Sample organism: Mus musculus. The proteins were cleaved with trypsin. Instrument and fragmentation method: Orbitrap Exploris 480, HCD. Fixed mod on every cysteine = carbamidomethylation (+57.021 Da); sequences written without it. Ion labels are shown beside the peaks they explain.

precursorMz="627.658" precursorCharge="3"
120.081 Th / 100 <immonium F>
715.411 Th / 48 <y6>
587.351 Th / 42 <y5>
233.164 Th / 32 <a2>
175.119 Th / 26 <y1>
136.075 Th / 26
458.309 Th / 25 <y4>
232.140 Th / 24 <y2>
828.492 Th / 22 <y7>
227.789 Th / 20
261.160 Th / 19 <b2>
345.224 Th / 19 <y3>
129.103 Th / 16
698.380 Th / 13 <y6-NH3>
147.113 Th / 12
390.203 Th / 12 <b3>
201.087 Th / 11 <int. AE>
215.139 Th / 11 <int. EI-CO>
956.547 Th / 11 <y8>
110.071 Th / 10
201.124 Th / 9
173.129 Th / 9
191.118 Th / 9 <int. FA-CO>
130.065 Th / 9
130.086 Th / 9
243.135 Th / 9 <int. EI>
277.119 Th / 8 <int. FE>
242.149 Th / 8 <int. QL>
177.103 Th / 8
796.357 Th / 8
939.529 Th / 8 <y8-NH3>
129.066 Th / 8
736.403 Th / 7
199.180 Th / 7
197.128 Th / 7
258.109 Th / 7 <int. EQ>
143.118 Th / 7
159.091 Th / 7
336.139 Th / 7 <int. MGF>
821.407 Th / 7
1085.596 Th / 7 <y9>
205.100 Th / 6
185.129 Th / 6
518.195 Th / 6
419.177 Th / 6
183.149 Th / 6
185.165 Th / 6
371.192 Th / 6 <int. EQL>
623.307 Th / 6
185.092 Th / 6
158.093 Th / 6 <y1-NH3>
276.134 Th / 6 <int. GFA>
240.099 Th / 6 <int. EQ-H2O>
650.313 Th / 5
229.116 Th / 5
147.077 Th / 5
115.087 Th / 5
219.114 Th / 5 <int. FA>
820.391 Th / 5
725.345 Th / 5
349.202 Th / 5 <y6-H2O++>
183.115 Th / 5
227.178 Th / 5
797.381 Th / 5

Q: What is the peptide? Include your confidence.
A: LFEMGFAEQLQEIIGR
ID confidence: almost certain, 99%